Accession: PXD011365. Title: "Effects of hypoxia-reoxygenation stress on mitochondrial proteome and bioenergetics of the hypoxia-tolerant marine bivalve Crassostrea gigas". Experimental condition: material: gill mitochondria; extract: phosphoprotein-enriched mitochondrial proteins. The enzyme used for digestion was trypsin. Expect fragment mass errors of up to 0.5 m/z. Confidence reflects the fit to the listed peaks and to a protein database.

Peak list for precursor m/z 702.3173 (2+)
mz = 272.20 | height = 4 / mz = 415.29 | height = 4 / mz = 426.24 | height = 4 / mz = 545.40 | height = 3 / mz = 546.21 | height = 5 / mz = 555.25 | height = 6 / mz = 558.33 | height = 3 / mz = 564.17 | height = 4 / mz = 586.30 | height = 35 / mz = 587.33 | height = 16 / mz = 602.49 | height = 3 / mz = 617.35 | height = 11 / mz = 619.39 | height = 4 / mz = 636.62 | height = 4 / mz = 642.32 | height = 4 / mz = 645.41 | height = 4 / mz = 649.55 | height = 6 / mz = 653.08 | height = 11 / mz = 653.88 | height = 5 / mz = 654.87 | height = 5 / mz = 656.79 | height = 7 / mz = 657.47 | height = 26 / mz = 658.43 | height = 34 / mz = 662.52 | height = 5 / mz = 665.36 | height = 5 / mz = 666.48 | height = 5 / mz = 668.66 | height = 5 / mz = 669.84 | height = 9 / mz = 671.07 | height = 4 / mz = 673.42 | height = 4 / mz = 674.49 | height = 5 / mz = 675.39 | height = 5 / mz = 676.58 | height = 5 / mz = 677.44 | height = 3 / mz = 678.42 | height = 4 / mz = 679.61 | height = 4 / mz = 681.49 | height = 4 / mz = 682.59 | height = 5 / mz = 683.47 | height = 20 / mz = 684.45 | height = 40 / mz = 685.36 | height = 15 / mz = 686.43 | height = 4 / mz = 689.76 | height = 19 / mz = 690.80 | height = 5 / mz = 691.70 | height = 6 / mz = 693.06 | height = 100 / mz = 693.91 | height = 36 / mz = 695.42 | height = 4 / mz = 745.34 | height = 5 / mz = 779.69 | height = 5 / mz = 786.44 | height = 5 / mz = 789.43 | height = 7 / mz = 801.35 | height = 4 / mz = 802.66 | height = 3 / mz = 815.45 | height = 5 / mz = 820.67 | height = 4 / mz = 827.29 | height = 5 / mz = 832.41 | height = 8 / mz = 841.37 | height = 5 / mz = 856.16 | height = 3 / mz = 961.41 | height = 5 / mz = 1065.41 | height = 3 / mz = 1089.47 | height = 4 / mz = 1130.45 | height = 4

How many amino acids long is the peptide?
The peptide is 12 residues long.

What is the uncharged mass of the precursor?
1402.620 Da, which is the difference m/z − 1.00728 multiplied by 2.

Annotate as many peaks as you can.
426.24 [b3-NH3] | 546.21 [y5] | 555.25 [b4-NH3] | 617.35 [y6] | 642.32 [b5-NH3] | 693.06 [precursor-H2O++] | 745.34 [y7] | 815.45 [y8-NH3] | 832.41 [y8] | 841.37 [b7-NH3] | 961.41 [y9] | 1089.47 [y10]

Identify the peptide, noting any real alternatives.
1. QWQESQANDAAR: 0.99

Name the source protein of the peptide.
Calponin-homology (CH) domain-containing protein (A0A8W8INW0), residues 465 to 476; number of other genes with the same peptide: 1.